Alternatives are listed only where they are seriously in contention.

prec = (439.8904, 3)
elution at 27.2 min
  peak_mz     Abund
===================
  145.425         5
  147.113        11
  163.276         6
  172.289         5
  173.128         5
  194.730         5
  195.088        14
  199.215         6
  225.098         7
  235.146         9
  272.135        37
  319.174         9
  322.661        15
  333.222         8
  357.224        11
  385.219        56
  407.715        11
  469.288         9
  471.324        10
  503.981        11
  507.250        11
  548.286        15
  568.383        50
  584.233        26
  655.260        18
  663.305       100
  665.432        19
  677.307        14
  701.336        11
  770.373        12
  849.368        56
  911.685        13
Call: RDLYDADHGKK, secure, 99%
Calculated mass: 1316.6473 Da
Share of listed intensity explained: 57%
Bonds covered: 6 of 10
Precursor neutral mass: 1316.649 Da
Residues whose order the peaks leave open: R1-D2, A6-D7, H8-K10
Interpreted peaks: [(663.305, "b5"), (849.368, "b7"), (385.219, "b3"), (272.135, "b2"), (548.286, "b4"), (195.088, "int. HG"), (770.373, "y7"), (357.224, "a3"), (147.113, "y1"), (469.288, "y4"), (235.146, "y4²⁺"), (319.174, "y6-H2O²⁺")]

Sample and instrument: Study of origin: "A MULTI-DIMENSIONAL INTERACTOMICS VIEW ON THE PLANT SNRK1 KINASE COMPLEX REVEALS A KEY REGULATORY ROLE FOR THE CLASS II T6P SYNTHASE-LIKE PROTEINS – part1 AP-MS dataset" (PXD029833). The sample is from Arabidopsis thaliana. Enzyme: trypsin.